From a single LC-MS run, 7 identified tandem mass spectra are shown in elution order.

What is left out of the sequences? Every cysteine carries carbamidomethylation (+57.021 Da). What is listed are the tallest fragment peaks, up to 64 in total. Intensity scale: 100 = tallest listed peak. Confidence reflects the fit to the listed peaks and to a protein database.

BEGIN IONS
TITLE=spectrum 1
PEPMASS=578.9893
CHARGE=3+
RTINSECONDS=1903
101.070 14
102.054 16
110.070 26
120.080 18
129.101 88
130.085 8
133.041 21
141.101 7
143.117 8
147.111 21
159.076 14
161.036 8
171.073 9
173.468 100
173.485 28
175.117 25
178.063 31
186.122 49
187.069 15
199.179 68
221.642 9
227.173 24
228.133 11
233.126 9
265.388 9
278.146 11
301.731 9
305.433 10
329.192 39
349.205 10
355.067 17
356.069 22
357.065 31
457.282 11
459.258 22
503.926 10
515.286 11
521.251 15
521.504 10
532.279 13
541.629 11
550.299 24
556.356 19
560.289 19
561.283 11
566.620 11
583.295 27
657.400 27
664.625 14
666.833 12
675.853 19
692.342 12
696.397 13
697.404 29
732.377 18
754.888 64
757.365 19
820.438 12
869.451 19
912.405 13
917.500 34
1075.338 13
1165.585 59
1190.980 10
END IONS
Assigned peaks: 175.117 [y1] | 732.377 [y6] | 1165.585 [y10] | 583.295 [y10 2+] | 675.853 [y12 2+] | 754.888 [y14 2+] | 227.173 [b2] | 199.179 [a2] | 101.070 [immonium Q] | 102.054 [immonium E] | 110.070 [immonium H]
Peptide candidates: {"LLSAGKPAQHTVEVER": "90%"}

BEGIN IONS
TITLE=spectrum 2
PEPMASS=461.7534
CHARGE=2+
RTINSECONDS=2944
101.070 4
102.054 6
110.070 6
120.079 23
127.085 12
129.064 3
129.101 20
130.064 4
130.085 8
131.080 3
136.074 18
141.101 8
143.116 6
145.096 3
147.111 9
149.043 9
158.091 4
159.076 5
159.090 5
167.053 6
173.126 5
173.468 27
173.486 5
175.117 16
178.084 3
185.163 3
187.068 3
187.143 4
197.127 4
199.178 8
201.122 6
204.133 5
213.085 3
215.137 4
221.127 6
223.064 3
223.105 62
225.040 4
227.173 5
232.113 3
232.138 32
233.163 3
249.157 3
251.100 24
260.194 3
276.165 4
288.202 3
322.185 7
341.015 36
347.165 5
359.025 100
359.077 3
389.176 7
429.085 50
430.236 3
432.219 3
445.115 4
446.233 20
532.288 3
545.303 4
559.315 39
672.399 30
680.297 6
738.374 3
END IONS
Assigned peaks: 175.117 [y1] | 232.138 [y2] | 347.165 [y3] | 446.233 [y4] | 559.315 [y5] | 672.399 [y6] | 251.100 [b2] | 158.091 [y1-NH3] | 223.105 [a2] | 136.074 [immonium Y]
Peptide candidates: {"SYIIVDGR": "99%"}

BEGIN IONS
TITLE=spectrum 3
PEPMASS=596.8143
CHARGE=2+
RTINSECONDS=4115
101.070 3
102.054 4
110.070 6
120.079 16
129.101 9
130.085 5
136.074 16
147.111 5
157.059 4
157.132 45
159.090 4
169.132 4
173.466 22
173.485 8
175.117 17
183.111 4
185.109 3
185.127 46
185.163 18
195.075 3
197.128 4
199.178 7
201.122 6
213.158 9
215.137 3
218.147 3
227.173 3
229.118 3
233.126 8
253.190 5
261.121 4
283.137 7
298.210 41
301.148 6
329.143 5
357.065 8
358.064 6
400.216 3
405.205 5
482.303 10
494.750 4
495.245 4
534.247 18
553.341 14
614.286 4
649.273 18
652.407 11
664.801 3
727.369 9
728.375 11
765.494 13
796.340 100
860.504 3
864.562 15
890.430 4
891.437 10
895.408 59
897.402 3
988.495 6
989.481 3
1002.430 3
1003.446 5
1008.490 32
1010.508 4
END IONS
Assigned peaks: 175.117 [y1] | 405.205 [y3] | 534.247 [y4] | 649.273 [y5] | 796.340 [y6] | 895.408 [y7] | 1008.490 [y8] | 185.127 [b2] | 298.210 [b3] | 157.132 [a2] | 185.163 [int. LV-CO] | 199.178 [int. LL-CO] | 213.158 [int. LV] | 227.173 [int. LL] | 102.054 [immonium E] | 120.079 [immonium F]
Peptide candidates: {"ALLVFDETER": "99%"}
Another precursor seems to contribute: GDGVVLVAPPLR/2 at m/z 596.86, with 329.143 [b4] | 482.303 [y4] | 553.341 [y5] | 652.407 [y6] | 765.494 [y7] | 864.562 [y8]

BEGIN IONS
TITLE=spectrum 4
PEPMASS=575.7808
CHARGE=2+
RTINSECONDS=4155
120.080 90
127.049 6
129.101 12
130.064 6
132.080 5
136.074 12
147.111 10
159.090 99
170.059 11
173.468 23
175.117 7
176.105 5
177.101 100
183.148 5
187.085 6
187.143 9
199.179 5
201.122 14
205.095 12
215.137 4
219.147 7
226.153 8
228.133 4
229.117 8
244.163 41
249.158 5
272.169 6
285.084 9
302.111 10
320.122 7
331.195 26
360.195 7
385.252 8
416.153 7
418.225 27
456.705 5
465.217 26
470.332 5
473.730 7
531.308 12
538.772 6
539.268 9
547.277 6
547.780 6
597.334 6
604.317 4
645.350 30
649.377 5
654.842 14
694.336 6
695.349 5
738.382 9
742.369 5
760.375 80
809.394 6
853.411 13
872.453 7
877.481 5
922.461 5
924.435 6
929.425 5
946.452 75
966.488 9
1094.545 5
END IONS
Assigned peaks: 147.111 [y1] | 244.163 [y2] | 331.195 [y3] | 418.225 [y4] | 531.308 [y5] | 645.350 [y6] | 760.375 [y7] | 946.452 [y8] | 473.730 [y8 2+] | 205.095 [b2] | 129.101 [y1-H2O] | 226.153 [y2-H2O] | 742.369 [y7-H2O] | 929.425 [y8-NH3] | 465.217 [y8-NH3 2+] | 187.085 [b2-H2O] | 177.101 [a2] | 201.122 [int. IS] | 228.133 [int. NI] | 302.111 [int. WD] | 416.153 [int. WDN] | 120.080 [immonium F] | 159.090 [immonium W]
Peptide candidates: {"GFWDNISSPK": "99%"}

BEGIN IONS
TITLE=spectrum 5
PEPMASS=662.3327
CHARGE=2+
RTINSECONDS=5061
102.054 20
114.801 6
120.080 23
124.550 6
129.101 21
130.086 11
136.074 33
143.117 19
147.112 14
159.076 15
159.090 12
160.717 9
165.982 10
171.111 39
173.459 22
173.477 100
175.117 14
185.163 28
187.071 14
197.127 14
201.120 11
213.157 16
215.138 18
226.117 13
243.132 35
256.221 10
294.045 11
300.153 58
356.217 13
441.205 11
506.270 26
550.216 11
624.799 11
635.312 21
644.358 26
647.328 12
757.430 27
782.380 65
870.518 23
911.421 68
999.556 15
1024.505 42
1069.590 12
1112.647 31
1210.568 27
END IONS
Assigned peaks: 175.117 [y1] | 506.270 [y4] | 635.312 [y5] | 782.380 [y6] | 911.421 [y7] | 1024.505 [y8] | 1210.568 [y10] | 171.111 [b2] | 300.153 [b3] | 143.117 [a2] | 102.054 [immonium E] | 120.080 [immonium F]
Peptide candidates: {"LGELEFESLMR": "99%"}

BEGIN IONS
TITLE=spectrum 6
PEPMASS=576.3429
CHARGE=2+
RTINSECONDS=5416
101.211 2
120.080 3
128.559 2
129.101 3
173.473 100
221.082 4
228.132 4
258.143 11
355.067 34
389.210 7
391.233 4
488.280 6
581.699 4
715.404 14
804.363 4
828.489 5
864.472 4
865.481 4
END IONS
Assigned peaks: 389.210 [y3] | 488.280 [y4] | 715.404 [y6] | 828.489 [y7] | 129.101 [y1-H2O] | 258.143 [y2-NH3]
Peptide candidates: {"[-17.0265]-QVILNLVNQK": "90%"}

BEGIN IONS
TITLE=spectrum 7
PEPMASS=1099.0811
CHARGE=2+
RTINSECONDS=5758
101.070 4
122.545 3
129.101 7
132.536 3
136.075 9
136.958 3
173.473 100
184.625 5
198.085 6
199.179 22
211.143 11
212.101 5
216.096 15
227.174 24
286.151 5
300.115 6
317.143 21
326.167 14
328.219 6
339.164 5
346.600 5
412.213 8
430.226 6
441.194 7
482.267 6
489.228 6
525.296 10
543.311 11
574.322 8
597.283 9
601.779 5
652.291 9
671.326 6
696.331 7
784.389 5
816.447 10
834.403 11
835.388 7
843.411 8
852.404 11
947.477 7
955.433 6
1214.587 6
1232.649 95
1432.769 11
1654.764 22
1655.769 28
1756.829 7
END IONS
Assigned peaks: 816.447 [y8] | 1232.649 [y12] | 1432.769 [y14] | 211.143 [b2] | 852.404 [b7] | 834.403 [b7-H2O] | 947.477 [b8-H2O] | 326.167 [int. PLD] | 489.228 [int. PLDY] | 652.291 [int. PLDYY] | 136.075 [immonium Y]
Peptide candidates: {"IPLDYYSIPFATPTTALTGR": "90%"}

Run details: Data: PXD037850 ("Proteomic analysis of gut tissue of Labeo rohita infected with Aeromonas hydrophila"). Source species: Labeo rohita. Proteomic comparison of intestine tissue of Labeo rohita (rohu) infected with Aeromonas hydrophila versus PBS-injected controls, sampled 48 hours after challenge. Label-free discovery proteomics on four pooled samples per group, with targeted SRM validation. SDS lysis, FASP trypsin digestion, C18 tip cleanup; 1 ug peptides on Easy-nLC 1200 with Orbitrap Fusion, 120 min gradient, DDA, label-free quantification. Proteins were proteolysed with trypsin. Acquisition: HCD on Orbitrap Fusion.